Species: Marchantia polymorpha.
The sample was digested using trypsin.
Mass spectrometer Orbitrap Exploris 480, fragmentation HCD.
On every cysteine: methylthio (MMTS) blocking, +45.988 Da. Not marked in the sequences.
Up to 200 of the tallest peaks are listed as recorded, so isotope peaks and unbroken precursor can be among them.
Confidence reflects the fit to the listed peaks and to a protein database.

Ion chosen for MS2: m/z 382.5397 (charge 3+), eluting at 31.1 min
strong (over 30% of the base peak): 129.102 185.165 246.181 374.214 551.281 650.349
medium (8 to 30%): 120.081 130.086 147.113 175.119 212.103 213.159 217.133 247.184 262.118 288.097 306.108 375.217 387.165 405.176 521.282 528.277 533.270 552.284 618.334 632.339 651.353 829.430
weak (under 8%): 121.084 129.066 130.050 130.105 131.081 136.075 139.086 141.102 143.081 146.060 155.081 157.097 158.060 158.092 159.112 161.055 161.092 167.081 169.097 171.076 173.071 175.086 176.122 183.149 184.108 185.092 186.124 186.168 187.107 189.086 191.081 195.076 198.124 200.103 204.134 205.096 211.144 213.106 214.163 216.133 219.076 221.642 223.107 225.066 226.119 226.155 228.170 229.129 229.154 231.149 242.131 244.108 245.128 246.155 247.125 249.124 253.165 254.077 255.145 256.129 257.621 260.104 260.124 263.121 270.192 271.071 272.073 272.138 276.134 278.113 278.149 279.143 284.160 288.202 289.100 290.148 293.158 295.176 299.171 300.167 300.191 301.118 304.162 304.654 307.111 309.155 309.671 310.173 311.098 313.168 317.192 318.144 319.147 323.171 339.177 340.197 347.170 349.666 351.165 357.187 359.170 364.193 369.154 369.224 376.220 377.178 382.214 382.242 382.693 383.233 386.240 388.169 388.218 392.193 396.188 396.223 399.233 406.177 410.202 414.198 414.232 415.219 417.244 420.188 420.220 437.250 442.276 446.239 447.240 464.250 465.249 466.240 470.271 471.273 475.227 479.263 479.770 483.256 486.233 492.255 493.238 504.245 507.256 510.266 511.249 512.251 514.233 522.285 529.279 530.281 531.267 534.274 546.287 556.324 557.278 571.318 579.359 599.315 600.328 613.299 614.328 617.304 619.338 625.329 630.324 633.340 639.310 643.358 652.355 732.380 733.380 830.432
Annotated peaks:
120.081 → Imm-F
121.084 → Imm-F isotope
158.092 → y1-NH3
161.092 → a2
171.076 → b2-H2O
175.119 → y1
176.122 → y1 isotope
189.086 → b2
200.103 → internal GAA
229.129 → y2-NH3
246.155 → y2
256.129 → b5-NH3(2+)
276.134 → internal FGA
299.171 → b3-H2O
300.167 → y3-NH3
304.162 → b6-H2O(2+)
304.654 → b6-NH3(2+)
309.155 → internal PNP
309.671 → y6(2+)
310.173 → y6(2+) isotope
313.168 → b6(2+)
317.192 → y3
340.197 → internal KPN
347.170 → internal FGAA
357.187 → y4-NH3
359.170 → internal NPF
374.214 → y4
375.217 → y4 isotope
376.220 → y4 2nd isotope
386.240 → a4
396.223 → b4-H2O
414.232 → b4
437.250 → internal KPNP
479.263 → y9(2+)
510.266 → b5-H2O
511.249 → b5-NH3
512.251 → b5-NH3 isotope
521.282 → y5
522.285 → y5 isotope
528.277 → b5
529.279 → b5 isotope
530.281 → b5 2nd isotope
618.334 → y6
619.338 → y6 isotope
625.329 → b6
732.380 → y7
733.380 → y7 isotope
ID: TSKPNPFGAAR - 99%
Chemical formula: C50H80N16O15; Theoretical neutral mass: 1144.5989 Da; Precursor mass error: -1.4 ppm; Backbone bonds with an ion: 8 of 10; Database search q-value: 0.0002; From protein: CCHC-type domain-containing protein (Mp_1g02250, A0AAF6AKN3)